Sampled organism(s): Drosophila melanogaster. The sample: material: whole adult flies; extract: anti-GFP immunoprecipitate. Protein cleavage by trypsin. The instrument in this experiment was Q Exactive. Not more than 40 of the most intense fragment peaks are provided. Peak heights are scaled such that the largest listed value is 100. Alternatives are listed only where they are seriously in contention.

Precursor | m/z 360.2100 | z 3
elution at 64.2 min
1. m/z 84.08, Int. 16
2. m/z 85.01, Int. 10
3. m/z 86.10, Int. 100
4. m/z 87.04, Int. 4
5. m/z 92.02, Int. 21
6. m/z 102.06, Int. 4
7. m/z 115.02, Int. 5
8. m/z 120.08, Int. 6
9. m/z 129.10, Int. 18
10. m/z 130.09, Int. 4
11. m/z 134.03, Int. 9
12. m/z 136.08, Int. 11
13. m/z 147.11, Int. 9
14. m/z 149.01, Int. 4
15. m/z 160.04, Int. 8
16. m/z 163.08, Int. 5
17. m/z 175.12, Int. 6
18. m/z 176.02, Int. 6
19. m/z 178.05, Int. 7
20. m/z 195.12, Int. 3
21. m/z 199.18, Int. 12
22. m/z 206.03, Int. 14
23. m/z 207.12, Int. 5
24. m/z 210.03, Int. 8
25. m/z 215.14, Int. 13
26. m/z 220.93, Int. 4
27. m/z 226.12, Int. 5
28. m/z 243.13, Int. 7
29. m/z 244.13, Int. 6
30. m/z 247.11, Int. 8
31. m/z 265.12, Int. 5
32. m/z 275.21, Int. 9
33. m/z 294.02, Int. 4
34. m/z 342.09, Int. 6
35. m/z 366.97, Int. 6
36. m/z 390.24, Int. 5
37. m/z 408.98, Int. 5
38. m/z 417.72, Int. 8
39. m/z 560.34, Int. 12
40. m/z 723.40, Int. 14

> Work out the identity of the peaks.
147.11 = y1, 275.21 = y2, 390.24 = y3, 560.34 = y5, 723.40 = y6, 129.10 = y1-H2O, 130.09 = y1-NH3, 417.72 = y7-H2O++, 199.18 = a2, 215.14 = int LE-CO, 243.13 = int LE, 244.13 = int DK, 84.08 = immonium K-NH3, 86.10 = immonium L/I, 102.06 = immonium E, 136.08 = immonium Y

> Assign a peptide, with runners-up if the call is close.
LLEYGLDKK
Assignment confidence: confident
Other candidates: none

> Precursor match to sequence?
m/z calculated: 360.2096. Resulting error: +1.1 ppm.